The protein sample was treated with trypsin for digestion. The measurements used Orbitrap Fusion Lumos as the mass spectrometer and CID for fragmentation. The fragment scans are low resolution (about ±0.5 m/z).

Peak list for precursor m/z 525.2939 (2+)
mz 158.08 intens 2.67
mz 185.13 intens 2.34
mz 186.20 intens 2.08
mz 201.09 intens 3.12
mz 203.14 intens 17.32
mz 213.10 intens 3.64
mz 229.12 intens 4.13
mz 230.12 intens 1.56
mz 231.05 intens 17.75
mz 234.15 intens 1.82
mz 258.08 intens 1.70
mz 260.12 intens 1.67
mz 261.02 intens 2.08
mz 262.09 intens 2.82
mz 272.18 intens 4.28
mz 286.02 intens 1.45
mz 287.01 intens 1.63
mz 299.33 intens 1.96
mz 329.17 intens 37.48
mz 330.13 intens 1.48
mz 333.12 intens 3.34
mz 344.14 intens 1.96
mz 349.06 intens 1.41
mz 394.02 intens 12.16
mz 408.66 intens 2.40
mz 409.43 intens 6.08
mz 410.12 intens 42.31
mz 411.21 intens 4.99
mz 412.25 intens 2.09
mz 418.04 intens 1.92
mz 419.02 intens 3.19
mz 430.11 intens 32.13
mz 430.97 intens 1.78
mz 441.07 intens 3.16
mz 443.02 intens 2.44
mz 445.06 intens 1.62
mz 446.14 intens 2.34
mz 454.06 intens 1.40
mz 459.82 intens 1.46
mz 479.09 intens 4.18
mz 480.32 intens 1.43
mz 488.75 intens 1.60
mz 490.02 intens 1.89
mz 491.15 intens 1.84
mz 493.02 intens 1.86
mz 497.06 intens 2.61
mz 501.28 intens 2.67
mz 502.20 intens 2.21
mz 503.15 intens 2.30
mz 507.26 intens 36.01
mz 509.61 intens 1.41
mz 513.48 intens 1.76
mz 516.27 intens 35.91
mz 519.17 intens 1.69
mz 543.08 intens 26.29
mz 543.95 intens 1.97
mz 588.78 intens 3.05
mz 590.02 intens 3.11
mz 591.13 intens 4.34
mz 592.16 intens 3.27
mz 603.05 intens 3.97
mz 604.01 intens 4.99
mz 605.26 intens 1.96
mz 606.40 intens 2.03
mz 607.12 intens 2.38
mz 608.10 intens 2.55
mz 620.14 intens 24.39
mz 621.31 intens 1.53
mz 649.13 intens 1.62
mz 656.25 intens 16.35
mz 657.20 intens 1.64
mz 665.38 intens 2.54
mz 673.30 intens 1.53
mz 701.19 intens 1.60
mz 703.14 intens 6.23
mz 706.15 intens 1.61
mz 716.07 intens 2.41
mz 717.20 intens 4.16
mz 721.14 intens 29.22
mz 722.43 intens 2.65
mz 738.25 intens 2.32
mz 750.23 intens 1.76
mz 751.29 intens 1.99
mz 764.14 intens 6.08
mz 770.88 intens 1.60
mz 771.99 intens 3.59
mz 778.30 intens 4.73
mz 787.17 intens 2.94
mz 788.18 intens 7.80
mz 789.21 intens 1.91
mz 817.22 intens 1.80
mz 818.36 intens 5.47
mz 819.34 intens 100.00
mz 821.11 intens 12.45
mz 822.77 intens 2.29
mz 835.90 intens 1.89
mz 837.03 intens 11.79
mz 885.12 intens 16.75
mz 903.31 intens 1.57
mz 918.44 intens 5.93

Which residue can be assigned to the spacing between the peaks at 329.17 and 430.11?
Difference 100.94, in line with threonine (T) (residue mass 101.05).

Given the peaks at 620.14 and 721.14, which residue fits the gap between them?
They sit 101.00 apart, and that matches threonine (T) (residue mass 101.05).

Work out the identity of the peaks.
819.34 y7
410.12 y7^2
329.17 y3
507.26 b4
516.27 precursor-H2O^2
430.11 y4
721.14 b6
543.08 y5
620.14 b5
231.05 b2
203.14 a2
656.25 y6
394.02 b3
918.44 y8
778.30 b7
543.95 y5+i
430.97 y4+i
657.20 y6+i
621.31 b5+i

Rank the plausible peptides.
MVYLITGPR
Confidence: confident, 99%
Close rivals: n/a

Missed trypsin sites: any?
No, none.

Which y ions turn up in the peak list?
y3, y4, y5, y6, y7 and y8.

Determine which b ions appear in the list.
b2, b3, b4, b5, b6 and b7.

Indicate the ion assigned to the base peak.
m/z 819.34 corresponds to y7, i.e. the last 7 residues (YLITGPR), charge 1+.